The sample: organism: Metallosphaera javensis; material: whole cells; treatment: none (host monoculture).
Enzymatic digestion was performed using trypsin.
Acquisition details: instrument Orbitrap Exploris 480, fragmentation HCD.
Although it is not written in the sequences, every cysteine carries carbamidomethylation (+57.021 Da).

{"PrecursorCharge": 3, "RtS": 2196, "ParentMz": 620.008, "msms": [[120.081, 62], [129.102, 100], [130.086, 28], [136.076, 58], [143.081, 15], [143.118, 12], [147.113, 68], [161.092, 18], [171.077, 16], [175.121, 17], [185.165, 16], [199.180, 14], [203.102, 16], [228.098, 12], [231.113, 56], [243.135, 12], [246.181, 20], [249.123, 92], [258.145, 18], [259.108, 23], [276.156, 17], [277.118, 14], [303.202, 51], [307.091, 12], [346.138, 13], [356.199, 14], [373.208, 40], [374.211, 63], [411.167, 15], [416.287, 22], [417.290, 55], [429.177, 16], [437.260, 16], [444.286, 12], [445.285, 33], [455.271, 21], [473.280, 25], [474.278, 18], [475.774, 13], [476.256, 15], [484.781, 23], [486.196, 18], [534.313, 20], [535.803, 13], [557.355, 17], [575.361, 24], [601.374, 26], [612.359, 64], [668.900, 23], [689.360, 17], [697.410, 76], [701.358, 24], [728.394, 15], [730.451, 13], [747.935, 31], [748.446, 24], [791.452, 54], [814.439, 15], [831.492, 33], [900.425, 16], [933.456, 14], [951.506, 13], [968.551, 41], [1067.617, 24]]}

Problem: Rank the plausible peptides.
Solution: EFSTGLGVVHTAKLAAEK, probability 99%

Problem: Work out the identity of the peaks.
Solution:
* 129.102 = y1-H2O
* 249.123 = a2
* 697.410 = y14++
* 147.113 = y1
* 612.359 = y12++
* 120.081 = imm. F
* 791.452 = y16++
* 968.551 = y9
* 831.492 = y8
* 747.935 = y15++
* 130.086 = y1-NH3
* 1067.617 = y10
* 484.781 = y9++
* 259.108 = b2-H2O
* 668.900 = y13++
* 534.313 = y10++
* 258.145 = y2-H2O
* 276.156 = y2
* 143.081 = int(AA)
* 277.118 = b2
* 346.138 = b3-H2O
* 730.451 = y7
* 475.774 = y9-H2O++

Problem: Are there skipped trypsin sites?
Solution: Yes: after K13 (1 in all).

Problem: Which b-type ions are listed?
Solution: b2.

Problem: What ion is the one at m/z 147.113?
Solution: m/z 147.113 is labelled y1, which refers to the last residue (K), charge 1+.

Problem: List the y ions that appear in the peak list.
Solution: y1, y2, y7, y8, y9, y10, y12, y13, y14, y15 and y16.